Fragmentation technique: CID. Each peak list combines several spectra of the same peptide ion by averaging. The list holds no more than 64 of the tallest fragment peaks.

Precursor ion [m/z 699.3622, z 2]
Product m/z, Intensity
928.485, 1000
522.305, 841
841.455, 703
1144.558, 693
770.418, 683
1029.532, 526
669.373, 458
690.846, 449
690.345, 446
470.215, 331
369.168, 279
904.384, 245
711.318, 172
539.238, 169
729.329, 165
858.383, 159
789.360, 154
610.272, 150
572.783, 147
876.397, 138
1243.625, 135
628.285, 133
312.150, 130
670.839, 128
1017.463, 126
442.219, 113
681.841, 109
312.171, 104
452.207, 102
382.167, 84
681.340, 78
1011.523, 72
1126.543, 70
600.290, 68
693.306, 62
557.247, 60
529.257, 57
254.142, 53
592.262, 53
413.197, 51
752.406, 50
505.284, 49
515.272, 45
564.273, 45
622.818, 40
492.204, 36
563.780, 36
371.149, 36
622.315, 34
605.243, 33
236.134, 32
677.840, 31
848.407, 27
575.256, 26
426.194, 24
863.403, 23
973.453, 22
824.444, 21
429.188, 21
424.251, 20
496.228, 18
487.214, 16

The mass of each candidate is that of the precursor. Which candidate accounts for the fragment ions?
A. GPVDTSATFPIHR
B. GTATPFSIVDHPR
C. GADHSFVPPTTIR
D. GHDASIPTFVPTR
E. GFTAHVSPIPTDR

The answer is GPVDTSATFPIHR, option A.

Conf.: 0.99
Annotation: b3-H2O = 236.134 | b3 = 254.142 | int. PVD = 312.150 | y2 = 312.171 | b4 = 369.168 | int. PVDT = 413.197 | a5 = 442.219 | b5-H2O = 452.207 | b5 = 470.215 | y4-NH3 = 505.284 | y9^2 = 515.272 | y4 = 522.305 | a6 = 529.257 | b6-H2O = 539.238 | b6 = 557.247 | y10-H2O^2 = 563.780 | y10-NH3^2 = 564.273 | y10^2 = 572.783 | a7 = 600.290 | b7-H2O = 610.272 | y11^2 = 622.315 | y11^2 13C = 622.818 | b7 = 628.285 | y5 = 669.373 | y12^2 = 670.839 | parent-H2O^2 = 690.345 | parent-NH3^2 = 690.846 | b8-H2O = 711.318 | b8 = 729.329 | y6-H2O = 752.406 | y6 = 770.418 | y7 = 841.455 | a9 = 848.407 | b9-H2O = 858.383 | b9 = 876.397 | y8 = 928.485 | b10 = 973.453 | y9-H2O = 1011.523 | y9 = 1029.532 | y10-H2O = 1126.543 | y10 = 1144.558 | y11 = 1243.625